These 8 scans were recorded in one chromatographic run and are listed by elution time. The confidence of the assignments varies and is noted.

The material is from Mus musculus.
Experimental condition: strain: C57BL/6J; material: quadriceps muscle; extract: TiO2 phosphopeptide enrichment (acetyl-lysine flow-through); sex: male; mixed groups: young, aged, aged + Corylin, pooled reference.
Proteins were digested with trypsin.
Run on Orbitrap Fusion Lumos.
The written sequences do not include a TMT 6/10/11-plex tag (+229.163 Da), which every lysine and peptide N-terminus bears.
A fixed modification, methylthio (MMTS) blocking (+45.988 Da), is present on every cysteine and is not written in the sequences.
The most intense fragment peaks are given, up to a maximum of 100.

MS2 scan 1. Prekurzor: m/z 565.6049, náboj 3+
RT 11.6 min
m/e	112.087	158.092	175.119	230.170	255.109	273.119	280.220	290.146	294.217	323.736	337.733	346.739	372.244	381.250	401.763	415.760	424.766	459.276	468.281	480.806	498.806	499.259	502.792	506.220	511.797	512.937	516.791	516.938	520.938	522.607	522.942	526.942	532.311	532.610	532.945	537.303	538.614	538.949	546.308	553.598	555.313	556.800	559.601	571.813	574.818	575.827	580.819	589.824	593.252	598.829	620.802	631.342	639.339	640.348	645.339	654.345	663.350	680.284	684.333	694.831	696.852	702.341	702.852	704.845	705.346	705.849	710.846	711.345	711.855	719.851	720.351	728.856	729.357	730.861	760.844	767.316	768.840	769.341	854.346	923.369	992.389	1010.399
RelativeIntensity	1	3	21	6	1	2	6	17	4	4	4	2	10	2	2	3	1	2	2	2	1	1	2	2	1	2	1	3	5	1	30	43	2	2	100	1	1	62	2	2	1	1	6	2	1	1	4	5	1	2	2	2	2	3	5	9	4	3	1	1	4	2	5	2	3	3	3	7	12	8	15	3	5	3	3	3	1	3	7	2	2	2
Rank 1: KSS(+79.97)SSSSSEDR
Conf.: fairly confident
Modifications: phosphorylation on S3; Matched intensity: 45%
Matched peaks: prec-H3PO4³⁺ = 532.945, y1 = 175.119, y2 = 290.146, b10-H3PO4²⁺ = 711.855, b3-H3PO4²⁺ = 372.244, b9-H3PO4²⁺ = 654.345, y8 = 854.346, prec-H2O³⁺ = 559.601, tag ion = 230.170, b8-H3PO4²⁺ = 589.824, b1²⁺ = 294.217, b2²⁺ = 337.733, b4-H3PO4²⁺ = 415.760, y1-NH3 = 158.092, y7 = 767.316, y6 = 680.284, b10²⁺ = 760.844, b7-H3PO4²⁺ = 546.308, b5-H3PO4²⁺ = 459.276, y2-NH3 = 273.119, y10-H3PO4 = 1010.399, y9-H3PO4 = 923.369, b6-H3PO4²⁺ = 502.792, y4 = 506.220, y5 = 593.252, b5-H2O²⁺ = 499.259, Imm-R-NH3 = 112.087

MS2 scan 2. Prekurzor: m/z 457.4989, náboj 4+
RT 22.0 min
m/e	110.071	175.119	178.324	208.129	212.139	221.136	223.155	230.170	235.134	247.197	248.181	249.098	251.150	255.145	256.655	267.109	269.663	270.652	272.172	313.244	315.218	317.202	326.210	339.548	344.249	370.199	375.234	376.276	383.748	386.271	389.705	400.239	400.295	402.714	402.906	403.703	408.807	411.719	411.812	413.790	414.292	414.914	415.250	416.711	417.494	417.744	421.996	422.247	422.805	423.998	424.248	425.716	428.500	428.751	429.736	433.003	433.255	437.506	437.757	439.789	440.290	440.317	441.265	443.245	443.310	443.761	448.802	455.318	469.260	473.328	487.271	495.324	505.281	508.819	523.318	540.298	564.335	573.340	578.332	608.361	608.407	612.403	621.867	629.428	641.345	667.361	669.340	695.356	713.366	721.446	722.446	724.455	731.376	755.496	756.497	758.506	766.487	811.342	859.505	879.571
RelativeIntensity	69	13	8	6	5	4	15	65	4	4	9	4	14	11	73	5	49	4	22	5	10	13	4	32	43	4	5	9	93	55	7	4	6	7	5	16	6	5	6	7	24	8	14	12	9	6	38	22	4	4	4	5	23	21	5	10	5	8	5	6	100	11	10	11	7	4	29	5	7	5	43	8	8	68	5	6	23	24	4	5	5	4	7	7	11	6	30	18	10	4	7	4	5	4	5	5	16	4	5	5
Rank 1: STS(+79.97)PEHLHKPR
Conf.: leaning
Alternatives: ST(+79.97)SPEHLHKPR, doubtful
Matched peaks (first sequence): y5²⁺ = 440.290, y4²⁺ = 383.748, Imm-H = 110.071, y6²⁺ = 508.819, tag ion = 230.170, b3-H3PO4 = 487.271, y6³⁺ = 339.548, y7²⁺ = 573.340, y7-H2O²⁺ = 564.335, y2 = 272.172, y4 = 766.487, int(HL-CO) = 223.155, int(HL) = 251.150, y1 = 175.119, b1 = 317.202, y2-NH3 = 255.145, b5-H3PO4 = 713.366, prec-H3PO4⁴⁺ = 433.003, y3²⁺ = 315.218, int(HK) = 495.324, y8³⁺ = 414.914, y8²⁺ = 621.867, y3 = 629.428, prec-H3PO4⁴⁺ M+1 = 433.255, y5 = 879.571, y4-NH3²⁺ = 375.234, int(LHK) = 608.407, b6-H3PO4²⁺ = 425.716, int(EH) = 267.109, int(KP) = 455.318, y3-NH3 = 612.403, int(EH-H2O) = 249.098, b5 = 811.342, b2-H2O = 400.239

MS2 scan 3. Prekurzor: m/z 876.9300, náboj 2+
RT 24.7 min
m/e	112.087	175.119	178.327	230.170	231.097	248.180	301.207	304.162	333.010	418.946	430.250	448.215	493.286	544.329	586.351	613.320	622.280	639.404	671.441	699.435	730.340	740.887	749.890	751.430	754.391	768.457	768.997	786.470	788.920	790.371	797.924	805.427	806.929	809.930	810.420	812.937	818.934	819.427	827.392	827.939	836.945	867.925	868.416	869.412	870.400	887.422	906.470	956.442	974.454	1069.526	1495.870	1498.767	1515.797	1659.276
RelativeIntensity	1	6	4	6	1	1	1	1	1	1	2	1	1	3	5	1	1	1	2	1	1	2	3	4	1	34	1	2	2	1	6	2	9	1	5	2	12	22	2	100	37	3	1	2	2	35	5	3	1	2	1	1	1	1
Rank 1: AERLS(+79.97)PPASSGSER
Conf.: confident
Modifications: phosphorylation on S5; Matched intensity: 61%
Matched peaks: prec-H3PO4²⁺ = 827.939, y9 = 887.422, b5-H3PO4 = 768.457, y1 = 175.119, tag ion = 230.170, b3 = 586.351, prec-H2O²⁺ = 867.925, y10-H3PO4 = 956.442, y9-H2O = 869.412, y9-NH3 = 870.400, b13-H3PO4²⁺ = 740.887, y11-H3PO4 = 1069.526, a4 = 671.441, b2 = 430.250, prec-NH3²⁺ = 868.416, y6 = 622.280, b1 = 301.207, y8 = 790.371, Imm-R-NH3 = 112.087, y2 = 304.162, y12-H3PO4²⁺ = 613.320, y4 = 448.215, b4 = 699.435

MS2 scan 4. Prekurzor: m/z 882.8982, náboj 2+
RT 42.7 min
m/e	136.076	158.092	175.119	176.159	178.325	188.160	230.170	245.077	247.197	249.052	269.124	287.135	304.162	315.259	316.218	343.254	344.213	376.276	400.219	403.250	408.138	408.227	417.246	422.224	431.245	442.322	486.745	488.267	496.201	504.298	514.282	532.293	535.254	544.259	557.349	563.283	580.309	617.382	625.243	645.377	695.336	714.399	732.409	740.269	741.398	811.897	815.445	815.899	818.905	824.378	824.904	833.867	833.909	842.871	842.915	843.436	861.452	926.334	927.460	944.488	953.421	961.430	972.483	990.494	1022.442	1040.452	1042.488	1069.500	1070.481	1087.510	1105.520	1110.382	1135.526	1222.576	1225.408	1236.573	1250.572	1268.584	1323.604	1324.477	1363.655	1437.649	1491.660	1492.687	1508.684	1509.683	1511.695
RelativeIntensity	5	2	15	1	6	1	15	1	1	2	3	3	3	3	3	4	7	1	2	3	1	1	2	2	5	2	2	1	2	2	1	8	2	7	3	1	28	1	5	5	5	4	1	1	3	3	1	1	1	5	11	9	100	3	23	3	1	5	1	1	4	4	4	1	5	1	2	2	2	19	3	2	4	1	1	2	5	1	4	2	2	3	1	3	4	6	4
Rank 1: NSTLS(+79.97)EEDYIER
Conf.: confident
Modifications: phosphorylation on S5; Matched intensity: 64%
Matched peaks: prec-H3PO4²⁺ = 833.909, y4 = 580.309, b8-H3PO4 = 1087.510, tag ion = 230.170, y1 = 175.119, b3 = 532.293, b1 = 344.213, y5 = 695.336, b4 = 645.377, y8-H3PO4 = 1022.442, Imm-Y = 136.076, b9-H3PO4 = 1250.572, y6 = 824.378, b2 = 431.245, b5-H3PO4 = 714.399, y11-H3PO4 = 1323.604, y9-H3PO4 = 1135.526, b7-H3PO4 = 972.483, y7 = 953.421, b6-H3PO4 = 843.436, y2-NH3 = 287.135, a2 = 403.250, a1 = 316.218, y2 = 304.162, y3 = 417.246, y10-H3PO4 = 1236.573, a3 = 504.298, y3-NH3 = 400.219, y1-NH3 = 158.092, b10-H3PO4 = 1363.655, b3-H2O = 514.282, a4 = 617.382, int(ED) = 245.077, int(EDY) = 408.138, y4-NH3 = 563.283

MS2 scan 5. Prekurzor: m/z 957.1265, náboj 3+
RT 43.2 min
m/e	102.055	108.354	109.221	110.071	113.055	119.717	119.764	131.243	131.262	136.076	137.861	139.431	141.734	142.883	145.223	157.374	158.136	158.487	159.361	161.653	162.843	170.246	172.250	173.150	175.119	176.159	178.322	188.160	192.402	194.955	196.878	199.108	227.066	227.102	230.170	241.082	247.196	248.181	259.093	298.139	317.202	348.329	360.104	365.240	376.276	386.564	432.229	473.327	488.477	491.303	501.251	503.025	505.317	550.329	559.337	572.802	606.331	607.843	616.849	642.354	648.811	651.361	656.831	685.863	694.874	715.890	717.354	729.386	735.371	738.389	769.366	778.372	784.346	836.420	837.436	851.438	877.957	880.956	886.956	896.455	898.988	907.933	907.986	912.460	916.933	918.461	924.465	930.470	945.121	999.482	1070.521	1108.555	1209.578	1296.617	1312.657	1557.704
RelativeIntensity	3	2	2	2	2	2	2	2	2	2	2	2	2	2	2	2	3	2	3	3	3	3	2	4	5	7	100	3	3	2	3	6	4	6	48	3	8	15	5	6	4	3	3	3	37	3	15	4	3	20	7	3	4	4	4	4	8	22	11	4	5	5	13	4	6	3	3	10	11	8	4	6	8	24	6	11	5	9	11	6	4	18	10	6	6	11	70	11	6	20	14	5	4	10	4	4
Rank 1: SDS(+79.97)KGALDSSSPEAYTEDDK
Conf.: confident
Modifications: phosphorylation on S3; Matched intensity: 51%
Matched peaks: prec-H3PO4³⁺ = 924.465, tag ion = 230.170, y1 = 376.276, y5 = 836.420, b8-H3PO4²⁺ = 607.843, y6 = 999.482, y2 = 491.303, b2 = 432.229, y7 = 1070.521, b8²⁺ = 656.831, b13-H3PO4²⁺ = 851.438, b14-H3PO4²⁺ = 886.956, y4 = 735.371, y9 = 1296.617, y3 = 606.331, b11-H3PO4²⁺ = 738.389, b3-H3PO4 = 501.251, int(PE) = 227.102, int(PEA) = 298.139, int(PE-CO) = 199.108, b10-H3PO4²⁺ = 694.874, b11-H2O²⁺ = 778.372, y9²⁺ = 648.811, b9-H3PO4²⁺ = 651.361, b7-H3PO4²⁺ = 550.329, b1 = 317.202, y12 = 1557.704, b8 = 1312.657, Imm-E = 102.055, int(EDD) = 360.104, Imm-Y = 136.076

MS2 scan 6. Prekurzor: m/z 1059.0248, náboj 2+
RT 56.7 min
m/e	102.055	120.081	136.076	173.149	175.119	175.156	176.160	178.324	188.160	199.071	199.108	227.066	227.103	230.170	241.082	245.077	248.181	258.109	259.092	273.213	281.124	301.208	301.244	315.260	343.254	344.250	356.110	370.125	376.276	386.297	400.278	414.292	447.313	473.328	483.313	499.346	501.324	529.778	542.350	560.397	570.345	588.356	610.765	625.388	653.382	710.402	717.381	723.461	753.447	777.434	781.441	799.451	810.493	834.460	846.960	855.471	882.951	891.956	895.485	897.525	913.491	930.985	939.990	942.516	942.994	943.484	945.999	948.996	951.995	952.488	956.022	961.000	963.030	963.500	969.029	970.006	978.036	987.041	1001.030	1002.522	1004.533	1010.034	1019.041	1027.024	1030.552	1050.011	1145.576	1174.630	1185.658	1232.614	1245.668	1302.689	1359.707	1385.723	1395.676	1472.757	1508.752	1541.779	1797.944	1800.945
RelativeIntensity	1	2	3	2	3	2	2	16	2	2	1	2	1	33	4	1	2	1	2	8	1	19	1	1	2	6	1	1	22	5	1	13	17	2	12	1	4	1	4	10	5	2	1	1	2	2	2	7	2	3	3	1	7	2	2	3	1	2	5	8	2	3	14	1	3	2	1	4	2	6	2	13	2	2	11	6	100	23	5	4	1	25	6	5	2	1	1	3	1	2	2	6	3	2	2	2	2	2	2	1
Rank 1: ALSS(+79.97)M(+15.99)GANYSSYLAK
Conf.: fairly confident
Alternatives: ALS(+79.97)SM(+15.99)GANYSSYLAK, doubtful
Modifications: phosphorylation on S4 and oxidation on M5; Matched intensity: 40%
Matched peaks (first sequence): tag ion = 230.170, prec-H3PO4²⁺ = 1010.034, y1 = 376.276, b1 = 301.208, y2 = 447.313, b2 = 414.292, b3-H2O = 483.313, y3 = 560.397, y6 = 897.525, a1 = 273.213, y4 = 723.461, y5 = 810.493, y10 = 1302.689, b4-H3PO4 = 570.345, a2 = 386.297, prec-CH4SO²⁺ = 1027.024, b3 = 501.324, y8 = 1174.630, Imm-Y = 136.076, y11-CH4SO = 1385.723, y9 = 1245.668, b5-H3PO4 = 717.381, a3 = 473.328, prec-H2O²⁺ = 1050.011

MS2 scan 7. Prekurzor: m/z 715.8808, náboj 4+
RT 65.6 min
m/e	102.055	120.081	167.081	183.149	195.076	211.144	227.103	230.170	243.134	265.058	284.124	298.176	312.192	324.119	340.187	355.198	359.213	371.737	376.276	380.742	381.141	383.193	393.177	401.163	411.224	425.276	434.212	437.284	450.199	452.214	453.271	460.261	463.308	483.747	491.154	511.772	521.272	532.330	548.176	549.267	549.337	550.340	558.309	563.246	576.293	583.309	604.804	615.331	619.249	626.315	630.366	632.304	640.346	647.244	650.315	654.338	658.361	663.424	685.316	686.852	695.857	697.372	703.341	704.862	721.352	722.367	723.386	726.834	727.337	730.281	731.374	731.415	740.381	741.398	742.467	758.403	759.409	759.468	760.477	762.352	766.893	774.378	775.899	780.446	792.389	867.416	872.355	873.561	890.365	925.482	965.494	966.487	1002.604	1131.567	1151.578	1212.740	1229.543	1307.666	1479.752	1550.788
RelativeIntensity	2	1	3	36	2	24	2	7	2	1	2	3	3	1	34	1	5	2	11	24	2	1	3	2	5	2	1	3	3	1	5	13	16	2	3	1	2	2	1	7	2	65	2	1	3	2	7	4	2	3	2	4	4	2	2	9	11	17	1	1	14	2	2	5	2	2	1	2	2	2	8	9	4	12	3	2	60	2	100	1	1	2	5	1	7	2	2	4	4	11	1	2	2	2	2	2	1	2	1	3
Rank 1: ETPTTPS(+79.97)PEGVTAAPLEIPISSK
Conf.: confident
Modifications: phosphorylation on S7; Matched intensity: 76%
Matched peaks: y5 = 760.477, y3 = 550.340, b5 = 759.409, int(PL-CO) = 183.149, int(PLE) = 340.187, int(PL) = 211.144, y5²⁺ = 380.742, y4 = 663.424, y2 = 463.308, b2 = 460.261, b5-H2O = 741.398, b7-H3PO4 = 925.482, y1 = 376.276, b4 = 658.361, a5 = 731.415, tag ion = 230.170, b1 = 359.213, int(PLEI) = 453.271, int(APLE) = 411.224, b4-H2O = 640.346, y6 = 873.561, b14-H3PO4 = 1550.788, int(PIS) = 298.176, y6²⁺ = 437.284, int(PS(+79.97)PE) = 491.154, y5-H2O = 742.467, y7 = 1002.604, y5-H2O²⁺ = 371.737, Imm-E = 102.055, int(LE) = 243.134, a4 = 630.366, b11-H3PO4 = 1307.666, y9 = 1212.740, y8-H2O²⁺ = 549.337, y3-H2O = 532.330, int(PEG) = 284.124, int(PE) = 227.103, int(PS(+79.97)PEGV) = 647.244, b9-H3PO4 = 1151.578, int(PEGV) = 383.193, int(PS(+79.97)) = 265.058, int(PS(+79.97)PEG) = 548.176, b13-H3PO4 = 1479.752

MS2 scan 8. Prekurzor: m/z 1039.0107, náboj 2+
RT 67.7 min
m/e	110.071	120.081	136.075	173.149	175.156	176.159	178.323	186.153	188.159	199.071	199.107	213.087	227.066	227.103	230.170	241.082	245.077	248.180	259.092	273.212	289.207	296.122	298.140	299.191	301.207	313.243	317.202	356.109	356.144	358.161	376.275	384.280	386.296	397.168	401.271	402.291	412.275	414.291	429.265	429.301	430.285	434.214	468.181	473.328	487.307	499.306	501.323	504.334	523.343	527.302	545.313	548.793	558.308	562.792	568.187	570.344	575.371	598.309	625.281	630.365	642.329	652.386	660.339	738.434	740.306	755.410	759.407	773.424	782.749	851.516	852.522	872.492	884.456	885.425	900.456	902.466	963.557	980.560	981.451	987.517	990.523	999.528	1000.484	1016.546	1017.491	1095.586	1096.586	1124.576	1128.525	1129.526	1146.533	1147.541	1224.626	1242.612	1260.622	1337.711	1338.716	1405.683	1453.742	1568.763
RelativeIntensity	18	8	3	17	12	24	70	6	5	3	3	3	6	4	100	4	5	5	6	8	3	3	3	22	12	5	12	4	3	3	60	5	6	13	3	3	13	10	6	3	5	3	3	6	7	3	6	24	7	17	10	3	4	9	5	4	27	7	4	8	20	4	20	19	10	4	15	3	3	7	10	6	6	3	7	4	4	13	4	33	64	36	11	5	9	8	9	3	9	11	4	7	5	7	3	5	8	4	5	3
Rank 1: S(+79.97)IDDLEDELYAQK
Conf.: confident
Modifications: phosphorylation on S1; Matched intensity: 37%
Matched peaks: tag ion = 230.170, y1 = 376.275, y3 = 575.371, y2 = 504.334, b4-H3PO4 = 642.329, y4 = 738.434, b3-H3PO4 = 527.302, b1 = 397.168, b2-H3PO4 = 412.275, y6 = 980.560, b8-H3PO4 M+1 = 1129.526, b4 = 740.306, y7 M+1 = 1096.586, b8-H3PO4 = 1128.525, y7 = 1095.586, y5 = 851.516, y2-NH3 = 487.307, b6-H3PO4 = 884.456, y9 = 1337.711, y8 = 1224.626, b3 = 625.281, b5-H3PO4 = 755.410, Imm-Y = 136.075, int(DLE) = 358.161